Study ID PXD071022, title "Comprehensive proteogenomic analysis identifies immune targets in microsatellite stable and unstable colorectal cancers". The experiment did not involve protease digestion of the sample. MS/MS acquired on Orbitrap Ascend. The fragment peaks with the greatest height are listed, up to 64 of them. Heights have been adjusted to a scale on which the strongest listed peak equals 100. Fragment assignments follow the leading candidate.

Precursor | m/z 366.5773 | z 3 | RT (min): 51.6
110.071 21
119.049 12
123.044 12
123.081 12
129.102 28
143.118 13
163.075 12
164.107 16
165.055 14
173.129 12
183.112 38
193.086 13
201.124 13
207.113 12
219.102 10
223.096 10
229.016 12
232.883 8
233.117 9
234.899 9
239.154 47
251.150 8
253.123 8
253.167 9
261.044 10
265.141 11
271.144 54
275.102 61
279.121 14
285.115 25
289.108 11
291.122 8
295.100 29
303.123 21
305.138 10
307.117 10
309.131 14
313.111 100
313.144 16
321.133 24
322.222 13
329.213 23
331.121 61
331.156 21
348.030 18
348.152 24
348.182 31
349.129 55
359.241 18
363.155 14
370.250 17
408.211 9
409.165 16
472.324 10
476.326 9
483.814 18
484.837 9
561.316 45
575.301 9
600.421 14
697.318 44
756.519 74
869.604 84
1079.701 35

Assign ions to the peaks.
y(3)	359.241
y(4)	472.324
y(5)	600.421
y(6)	756.519
y(7)	869.604
y(8)²⁺	484.837
b(6)²⁺	370.250
b(8)²⁺	483.814
y(8)-NH3²⁺	476.326
a(2)	201.124

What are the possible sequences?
{"EVLRKLRAL": "almost certain, 99%"}